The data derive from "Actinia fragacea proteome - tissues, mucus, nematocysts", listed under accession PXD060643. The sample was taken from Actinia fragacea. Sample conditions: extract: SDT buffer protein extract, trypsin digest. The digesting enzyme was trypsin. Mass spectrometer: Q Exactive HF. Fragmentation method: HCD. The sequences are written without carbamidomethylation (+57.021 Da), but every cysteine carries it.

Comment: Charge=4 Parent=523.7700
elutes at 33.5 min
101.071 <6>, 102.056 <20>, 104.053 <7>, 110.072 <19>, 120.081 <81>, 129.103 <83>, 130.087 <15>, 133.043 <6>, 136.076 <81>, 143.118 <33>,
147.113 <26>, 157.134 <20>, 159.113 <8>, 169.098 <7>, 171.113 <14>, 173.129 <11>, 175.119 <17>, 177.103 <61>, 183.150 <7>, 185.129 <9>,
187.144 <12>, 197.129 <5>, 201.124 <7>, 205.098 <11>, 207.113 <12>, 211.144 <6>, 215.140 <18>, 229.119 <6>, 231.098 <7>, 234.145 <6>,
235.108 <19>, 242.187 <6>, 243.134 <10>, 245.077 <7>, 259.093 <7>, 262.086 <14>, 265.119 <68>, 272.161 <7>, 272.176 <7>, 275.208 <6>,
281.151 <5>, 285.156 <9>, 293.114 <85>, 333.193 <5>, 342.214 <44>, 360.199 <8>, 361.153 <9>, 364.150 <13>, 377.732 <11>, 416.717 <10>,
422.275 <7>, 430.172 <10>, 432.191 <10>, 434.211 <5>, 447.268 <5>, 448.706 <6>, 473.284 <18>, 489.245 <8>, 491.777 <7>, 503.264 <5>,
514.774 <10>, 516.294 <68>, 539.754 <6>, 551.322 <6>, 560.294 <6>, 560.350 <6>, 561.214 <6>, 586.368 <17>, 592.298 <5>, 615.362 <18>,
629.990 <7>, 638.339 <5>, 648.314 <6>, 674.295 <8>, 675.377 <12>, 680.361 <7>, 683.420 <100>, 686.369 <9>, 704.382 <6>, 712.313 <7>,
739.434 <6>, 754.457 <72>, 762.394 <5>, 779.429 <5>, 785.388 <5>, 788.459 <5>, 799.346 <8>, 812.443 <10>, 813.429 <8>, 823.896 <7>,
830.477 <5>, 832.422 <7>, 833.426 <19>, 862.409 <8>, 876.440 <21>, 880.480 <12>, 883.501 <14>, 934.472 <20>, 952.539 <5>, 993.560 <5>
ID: GFLKDCPSGHLTVEEFKK - secure, 99%
Mods: only the fixed ones
Molecular formula: C94H146N24O28S
Precursor mass error: +2.4 ppm
Bond coverage: 13 of 17
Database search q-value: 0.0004
Measured neutral mass: 2091.051 Da
Order not shown by the fragments: G1-F2, P7-H10
Interpreted peaks: 102.06 is imm E, 110.07 is imm H, 120.08 is imm F, 129.10 is y1-H2O, 130.09 is y1-NH3, 133.04 is imm C(cam), 147.11 is y1, 177.10 is a2, 205.10 is b2, 275.21 is y2, 281.15 is b5 2+, 422.28 is y3, 551.32 is y4, 592.30 is y15 3+, 629.99 is y16 3+, 648.31 is b12-H2O 2+, 680.36 is y5, 686.37 is y12 2+, 762.39 is y6-NH3, 779.43 is y6, 823.90 is y14 2+, 880.48 is y7, 993.56 is y8